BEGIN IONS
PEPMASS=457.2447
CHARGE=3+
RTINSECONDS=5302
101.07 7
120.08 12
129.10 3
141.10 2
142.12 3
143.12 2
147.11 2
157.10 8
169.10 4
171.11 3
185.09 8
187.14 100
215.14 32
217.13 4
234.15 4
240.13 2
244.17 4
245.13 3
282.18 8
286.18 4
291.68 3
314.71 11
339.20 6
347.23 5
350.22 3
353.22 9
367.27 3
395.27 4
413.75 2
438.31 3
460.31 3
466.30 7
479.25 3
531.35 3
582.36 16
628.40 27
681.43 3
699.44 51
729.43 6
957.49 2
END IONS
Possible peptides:
- TPTLGGGFHANLGK (confidence 60%)
- PAALLPSVTEEDK (confidence 10%)
More than one peptide fits the precursor and some of the fragments.
Neutral mass: 1368.712 Da
Peak identities, assuming the first:
ion	m/z
immonium F	120.08
y10²⁺	479.25
y1-H2O	129.10
a2	171.11
y1	147.11
y10	957.49

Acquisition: The sample: organism: Gallus gallus; fraction: high-pH fraction 7. The digesting enzyme was trypsin. The spectra come from Q Exactive, and fragmentation was by HCD.